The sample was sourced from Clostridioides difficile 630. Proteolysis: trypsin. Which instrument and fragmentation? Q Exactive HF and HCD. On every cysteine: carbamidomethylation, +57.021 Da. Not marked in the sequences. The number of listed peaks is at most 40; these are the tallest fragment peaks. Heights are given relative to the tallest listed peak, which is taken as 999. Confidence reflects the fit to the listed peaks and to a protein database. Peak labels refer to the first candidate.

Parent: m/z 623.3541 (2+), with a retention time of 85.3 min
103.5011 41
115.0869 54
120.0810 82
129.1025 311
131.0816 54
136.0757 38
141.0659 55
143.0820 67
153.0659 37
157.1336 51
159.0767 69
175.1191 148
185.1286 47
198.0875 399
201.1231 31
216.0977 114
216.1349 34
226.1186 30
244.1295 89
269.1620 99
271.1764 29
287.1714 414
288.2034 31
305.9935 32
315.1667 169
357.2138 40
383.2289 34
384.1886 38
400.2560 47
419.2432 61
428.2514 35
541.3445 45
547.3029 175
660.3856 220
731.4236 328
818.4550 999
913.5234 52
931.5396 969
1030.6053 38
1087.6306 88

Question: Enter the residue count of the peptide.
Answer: The peptide has 12 residues.

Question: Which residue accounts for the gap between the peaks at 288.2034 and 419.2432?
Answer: The step is 131.0398; methionine (M) has residue mass 131.0405 and matches it.

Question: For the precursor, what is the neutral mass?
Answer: Taking the proton mass 1.00728 off the m/z and then multiplying by 2 gives 1244.694 Da.

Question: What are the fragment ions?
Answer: [(175.1191, "y(1)"), (288.2034, "y(2)"), (419.2432, "y(3)"), (547.3029, "y(4)"), (660.3856, "y(5)"), (731.4236, "y(6)"), (818.4550, "y(7)"), (931.5396, "y(8)"), (1030.6053, "y(9)"), (1087.6306, "y(10)"), (159.0767, "b(2)"), (216.0977, "b(3)"), (315.1667, "b(4)"), (428.2514, "b(5)"), (271.1764, "y(2)-NH3"), (913.5234, "y(8)-H2O"), (141.0659, "b(2)-H2O"), (198.0875, "b(3)-H2O"), (131.0816, "a(2)"), (287.1714, "a(4)"), (400.2560, "a(5)"), (157.1336, "int. AI-CO"), (185.1286, "int. AI"), (201.1231, "int. LS"), (226.1186, "int. SGV-H2O"), (244.1295, "int. SGV"), (357.2138, "int. SGVL")]

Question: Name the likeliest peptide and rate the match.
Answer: ASGVLSAIQMLR (0.99)

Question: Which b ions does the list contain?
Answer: b2, b3, b4 and b5.

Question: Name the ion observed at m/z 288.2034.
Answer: It is y(2) at m/z 288.2034: the last 2 residues (LR), charge 1+.

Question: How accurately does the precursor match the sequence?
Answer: With a calculated m/z of 623.3528, the error comes to +2.0 ppm.